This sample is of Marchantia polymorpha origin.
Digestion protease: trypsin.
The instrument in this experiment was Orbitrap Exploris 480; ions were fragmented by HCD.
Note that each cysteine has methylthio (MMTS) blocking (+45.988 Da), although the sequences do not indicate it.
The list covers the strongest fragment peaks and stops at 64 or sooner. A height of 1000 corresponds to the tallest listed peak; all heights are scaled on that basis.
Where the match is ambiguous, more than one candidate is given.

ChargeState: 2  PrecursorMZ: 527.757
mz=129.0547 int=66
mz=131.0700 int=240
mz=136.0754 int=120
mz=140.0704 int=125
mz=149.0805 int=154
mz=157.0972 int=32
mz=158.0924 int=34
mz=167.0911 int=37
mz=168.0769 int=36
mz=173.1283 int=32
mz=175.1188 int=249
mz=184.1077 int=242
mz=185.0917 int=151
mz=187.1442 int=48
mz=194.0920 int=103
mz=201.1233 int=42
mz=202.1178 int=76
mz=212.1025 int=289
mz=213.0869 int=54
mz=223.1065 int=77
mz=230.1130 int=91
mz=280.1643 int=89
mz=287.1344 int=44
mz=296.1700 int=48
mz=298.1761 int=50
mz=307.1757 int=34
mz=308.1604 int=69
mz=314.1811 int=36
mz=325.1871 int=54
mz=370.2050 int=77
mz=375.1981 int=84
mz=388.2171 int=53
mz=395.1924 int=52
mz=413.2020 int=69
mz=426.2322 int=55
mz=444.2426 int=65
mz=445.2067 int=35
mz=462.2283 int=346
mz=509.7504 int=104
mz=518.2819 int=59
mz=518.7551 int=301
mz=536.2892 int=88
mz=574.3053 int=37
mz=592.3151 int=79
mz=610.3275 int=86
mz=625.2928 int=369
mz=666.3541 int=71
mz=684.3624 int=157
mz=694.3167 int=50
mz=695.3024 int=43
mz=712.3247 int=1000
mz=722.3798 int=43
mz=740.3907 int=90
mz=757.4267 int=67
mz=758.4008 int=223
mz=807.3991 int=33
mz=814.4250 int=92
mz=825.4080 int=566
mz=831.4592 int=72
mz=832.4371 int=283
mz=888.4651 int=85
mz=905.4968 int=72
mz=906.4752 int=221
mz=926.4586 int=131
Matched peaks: 175.1188 -> y1 +R | 375.1981 -> y3 +AE | 462.2283 -> y4 +S | 625.2928 -> y5 +Y | 712.3247 -> y6 +S | 825.4080 -> y7 +I | 926.4586 -> y8 +T | 230.1130 -> b2 +QT | 158.0924 -> y1-NH3 | 287.1344 -> y2-NH3 | 445.2067 -> y4-NH3 | 223.1065 -> y4-NH3(2+) | 694.3167 -> y6-H2O | 695.3024 -> y6-NH3 | 807.3991 -> y7-H2O | 212.1025 -> b2-H2O | 213.0869 -> b2-NH3 | 325.1871 -> b3-H2O | 202.1178 -> a2 | 518.7551 -> precursor-H2O(2+) | 173.1283 -> internal-IS-CO | 201.1233 -> internal-IS | 136.0754 -> imm. Y
Sequence: QTISYSAER - 90%
Molecular formula: C44H71N13O17
Calculated mass: 1053.5091 Da
Cleavages seen: 7 of 8